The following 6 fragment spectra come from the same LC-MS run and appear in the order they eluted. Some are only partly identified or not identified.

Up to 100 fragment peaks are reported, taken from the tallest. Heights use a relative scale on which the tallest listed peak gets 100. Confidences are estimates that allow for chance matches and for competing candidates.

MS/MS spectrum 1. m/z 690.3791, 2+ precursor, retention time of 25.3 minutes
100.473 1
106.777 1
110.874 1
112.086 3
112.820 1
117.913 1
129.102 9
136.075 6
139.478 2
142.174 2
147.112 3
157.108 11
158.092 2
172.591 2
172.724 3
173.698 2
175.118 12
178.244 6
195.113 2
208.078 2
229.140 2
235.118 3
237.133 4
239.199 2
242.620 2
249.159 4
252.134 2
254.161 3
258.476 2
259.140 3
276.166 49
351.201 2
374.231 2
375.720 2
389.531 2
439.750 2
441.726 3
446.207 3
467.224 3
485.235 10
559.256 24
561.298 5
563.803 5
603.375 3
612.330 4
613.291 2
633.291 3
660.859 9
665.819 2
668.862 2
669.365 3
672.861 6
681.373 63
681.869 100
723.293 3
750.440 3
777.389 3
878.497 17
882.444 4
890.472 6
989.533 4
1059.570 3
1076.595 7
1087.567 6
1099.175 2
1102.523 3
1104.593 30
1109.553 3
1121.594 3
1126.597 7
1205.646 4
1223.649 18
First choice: RPHVIFQPETR (confidence 99%)
Modified residues: none | Explained intensity: 72% | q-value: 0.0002
Explained peaks: 112.086 [imm(R-NH3)]; 157.108 [y(1)-H2O]; 158.092 [y(1)-NH3]; 175.118 [y(1)]; 235.118 [int(PH)]; 237.133 [b(2)-NH3]; 254.161 [b(2)]; 259.140 [y(2)-NH3]; 276.166 [y(2)]; 375.720 [b(6)²⁺]; 439.750 [b(7)²⁺]; 485.235 [y(4)-NH3]; 563.803 [y(9)²⁺]; 603.375 [b(5)]; 612.330 [y(10)²⁺]; 613.291 [y(5)-NH3]; 681.373 [parent-H2O²⁺]; 681.869 [parent-NH3²⁺]; 750.440 [b(6)]; 777.389 [y(6)]; 878.497 [b(7)]; 890.472 [y(7)]; 989.533 [y(8)]; 1076.595 [a(9)]; 1087.567 [b(9)-NH3]; 1104.593 [b(9)]; 1126.597 [y(9)]; 1205.646 [b(10)]; 1223.649 [y(10)]

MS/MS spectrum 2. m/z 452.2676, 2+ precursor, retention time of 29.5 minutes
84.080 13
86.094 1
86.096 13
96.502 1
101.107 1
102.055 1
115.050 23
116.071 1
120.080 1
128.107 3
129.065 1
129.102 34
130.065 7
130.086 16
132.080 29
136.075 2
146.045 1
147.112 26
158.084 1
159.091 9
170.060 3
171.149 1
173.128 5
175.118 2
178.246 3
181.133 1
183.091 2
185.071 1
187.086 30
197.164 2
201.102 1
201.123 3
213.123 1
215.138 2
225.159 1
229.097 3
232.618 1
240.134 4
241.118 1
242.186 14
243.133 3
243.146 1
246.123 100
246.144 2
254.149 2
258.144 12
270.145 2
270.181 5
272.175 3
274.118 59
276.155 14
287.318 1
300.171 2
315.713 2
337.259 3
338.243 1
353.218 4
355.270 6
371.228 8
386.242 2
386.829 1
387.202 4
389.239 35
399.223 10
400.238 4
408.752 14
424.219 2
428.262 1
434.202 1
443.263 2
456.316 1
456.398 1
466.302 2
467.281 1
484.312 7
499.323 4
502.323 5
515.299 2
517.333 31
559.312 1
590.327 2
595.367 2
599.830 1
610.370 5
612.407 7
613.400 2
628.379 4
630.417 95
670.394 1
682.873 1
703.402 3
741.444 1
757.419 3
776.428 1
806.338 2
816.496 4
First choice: SWLKLEK (confidence 99%)
Modified residues: none | Explained intensity: 73% | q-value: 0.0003
Explained peaks: 84.080 [imm(K-NH3)]; 86.096 [imm(L/I)]; 101.107 [imm(K)]; 102.055 [imm(E)]; 129.102 [y(1)-H2O]; 130.086 [y(1)-NH3]; 147.112 [y(1)]; 159.091 [imm(W)]; 215.138 [int(LE-CO)]; 242.186 [int(LK)]; 243.133 [int(LE)]; 246.123 [a(2)]; 258.144 [y(2)-H2O]; 272.175 [int(WL-CO)]; 274.118 [b(2)]; 276.155 [y(2)]; 300.171 [int(WL)]; 315.713 [y(5)²⁺]; 355.270 [int(LKL)]; 371.228 [y(3)-H2O]; 387.202 [b(3)]; 389.239 [y(3)]; 400.238 [y(6)-NH3²⁺]; 408.752 [y(6)²⁺]; 428.262 [int(WLK)]; 443.263 [parent-H2O²⁺]; 484.312 [int(LKLE)]; 499.323 [y(4)-H2O]; 515.299 [b(4)]; 517.333 [y(4)]; 610.370 [b(5)-H2O]; 612.407 [y(5)-H2O]; 628.379 [b(5)]; 630.417 [y(5)]; 757.419 [b(6)]; 816.496 [y(6)]

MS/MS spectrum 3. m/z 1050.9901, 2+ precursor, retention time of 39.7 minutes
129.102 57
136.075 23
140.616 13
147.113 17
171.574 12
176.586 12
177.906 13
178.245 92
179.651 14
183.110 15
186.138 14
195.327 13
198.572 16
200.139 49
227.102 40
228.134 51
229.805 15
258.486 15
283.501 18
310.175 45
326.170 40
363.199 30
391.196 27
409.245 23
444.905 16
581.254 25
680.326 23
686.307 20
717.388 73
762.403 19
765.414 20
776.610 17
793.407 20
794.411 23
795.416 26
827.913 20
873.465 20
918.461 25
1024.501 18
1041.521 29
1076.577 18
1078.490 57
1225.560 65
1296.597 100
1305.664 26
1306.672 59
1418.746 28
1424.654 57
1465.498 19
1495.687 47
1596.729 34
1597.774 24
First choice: NIYNTAQAFC(+57.02)SNPSGITSR (confidence 99%)
Modified residues: carbamidomethylation on C10 | Explained intensity: 40% | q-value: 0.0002 | Protein: Hemin-binding protein (CTI18_01350, A0A2G8I972)
Explained peaks: 136.075 [imm(Y)]; 200.139 [a(2)]; 228.134 [b(2)]; 363.199 [y(3)]; 391.196 [b(3)]; 717.388 [y(7)]; 918.461 [y(9)]; 1078.490 [y(10)]; 1225.560 [y(11)]; 1296.597 [y(12)]; 1424.654 [y(13)]; 1495.687 [y(14)]; 1596.729 [y(15)]

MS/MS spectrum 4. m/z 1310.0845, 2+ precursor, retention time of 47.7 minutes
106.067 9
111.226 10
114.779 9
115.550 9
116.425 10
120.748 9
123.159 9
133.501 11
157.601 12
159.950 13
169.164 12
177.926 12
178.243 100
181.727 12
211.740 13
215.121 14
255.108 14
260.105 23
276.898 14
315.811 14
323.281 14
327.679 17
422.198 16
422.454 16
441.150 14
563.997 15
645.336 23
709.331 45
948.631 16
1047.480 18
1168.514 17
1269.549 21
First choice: MQLC(+57.02)FLTNNDITGGNSGSPM(+15.99)FNGK (confidence 60%); or something else (confidence 40%)
Explained peaks: 260.105 [b(2)]; 645.336 [y(6)-CH4SO]; 709.331 [y(6)]; 1047.480 [y(11)-CH4SO]; 1168.514 [y(12)]; 1269.549 [y(13)]

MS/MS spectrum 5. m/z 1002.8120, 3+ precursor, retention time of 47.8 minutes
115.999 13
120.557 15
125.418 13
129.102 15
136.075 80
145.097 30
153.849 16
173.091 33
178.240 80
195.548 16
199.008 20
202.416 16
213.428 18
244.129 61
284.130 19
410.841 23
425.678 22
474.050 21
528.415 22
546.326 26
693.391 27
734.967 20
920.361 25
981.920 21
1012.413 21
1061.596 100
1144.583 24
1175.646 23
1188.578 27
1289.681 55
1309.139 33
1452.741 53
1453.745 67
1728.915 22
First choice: TAAMGNASVAAEGM(+15.99)YLYNNPSALFGVDKK (confidence 55%); or TAAM(+15.99)GNASVAAEGMYLYNNPSALFGVDKK (confidence 35%)
Explained peaks (best match): 129.102 [y(1)-H2O]; 136.075 [imm(Y)]; 145.097 [a(2)]; 173.091 [b(2)]; 244.129 [b(3)]; 546.326 [y(5)]; 693.391 [y(6)]; 1061.596 [y(10)]; 1175.646 [y(11)]; 1289.681 [y(12)]; 1452.741 [y(13)]; 1453.745 [y(13) iso1]

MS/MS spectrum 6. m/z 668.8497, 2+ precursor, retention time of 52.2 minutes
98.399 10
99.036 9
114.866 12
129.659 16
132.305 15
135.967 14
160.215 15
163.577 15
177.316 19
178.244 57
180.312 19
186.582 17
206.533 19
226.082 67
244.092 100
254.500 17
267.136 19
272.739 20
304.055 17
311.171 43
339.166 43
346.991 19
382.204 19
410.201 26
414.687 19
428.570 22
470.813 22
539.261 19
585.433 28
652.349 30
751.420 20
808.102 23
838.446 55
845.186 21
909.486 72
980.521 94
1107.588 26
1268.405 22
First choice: ENIAASVLNFMK (confidence 99%)
Modified residues: none | Explained intensity: 48% | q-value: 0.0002
Explained peaks: 226.082 [b(2)-H2O]; 244.092 [b(2)]; 339.166 [b(3)-H2O]; 410.201 [b(4)-H2O]; 539.261 [y(4)]; 652.349 [y(5)]; 751.420 [y(6)]; 838.446 [y(7)]; 909.486 [y(8)]; 980.521 [y(9)]

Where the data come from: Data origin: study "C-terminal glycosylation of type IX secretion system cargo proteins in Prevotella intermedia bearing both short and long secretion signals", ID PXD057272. The material is from Prevotella intermedia ATCC 25611 = DSM 20706. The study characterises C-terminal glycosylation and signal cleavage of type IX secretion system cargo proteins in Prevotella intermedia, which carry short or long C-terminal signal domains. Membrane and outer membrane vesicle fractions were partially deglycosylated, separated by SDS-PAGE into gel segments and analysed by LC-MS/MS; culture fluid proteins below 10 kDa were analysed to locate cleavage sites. Recorded for this sample: strain: ATCC 25611; medium: brain-heart infusion and tryptic soy broth with hemin, vitamin K and cysteine; time: 24 h growth. Proteolysis: trypsin. Precursors were fragmented using HCD; instrument: Orbitrap Fusion Lumos.